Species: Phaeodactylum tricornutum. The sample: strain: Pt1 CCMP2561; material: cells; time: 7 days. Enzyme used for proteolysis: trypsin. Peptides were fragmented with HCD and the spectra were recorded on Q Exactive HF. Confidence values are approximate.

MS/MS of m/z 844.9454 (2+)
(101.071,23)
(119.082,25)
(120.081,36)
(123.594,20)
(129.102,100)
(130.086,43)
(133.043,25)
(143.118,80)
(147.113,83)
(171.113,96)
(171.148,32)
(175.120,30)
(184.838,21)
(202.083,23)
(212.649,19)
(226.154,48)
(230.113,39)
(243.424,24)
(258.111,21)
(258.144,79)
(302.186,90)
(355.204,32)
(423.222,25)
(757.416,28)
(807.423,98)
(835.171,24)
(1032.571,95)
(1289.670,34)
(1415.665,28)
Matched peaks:
  147.11 y1 +K
  423.22 y3 +FE
  807.42 y7
  1032.57 y9 +PK
  1289.67 y12 +GAE
  171.11 b2 +AV
  129.10 y1-H2O
  130.09 y1-NH3
  258.14 y2-H2O
  143.12 a2
  226.15 internal-PK
  230.11 internal-TQ
  101.07 immonium Q
  120.08 immonium F
Putative peptide: AVTQGAEPKPTVSFEK
Probability correct: 90%
Other candidates: none close
Modified residues: none | Theoretical neutral mass: 1687.8781 Da | Share of listed intensity explained: 67% | Bond coverage: 6 of 15 | Protein match: SnoaL-like domain-containing protein (PTTT1_LOCUS38016, A0A8J9X7L3) | Neutral mass: 1687.876 Da | Order not shown by the fragments: A1-V2, T3-Q4, G5-E7, P8-K9, P10-S13, F14-E15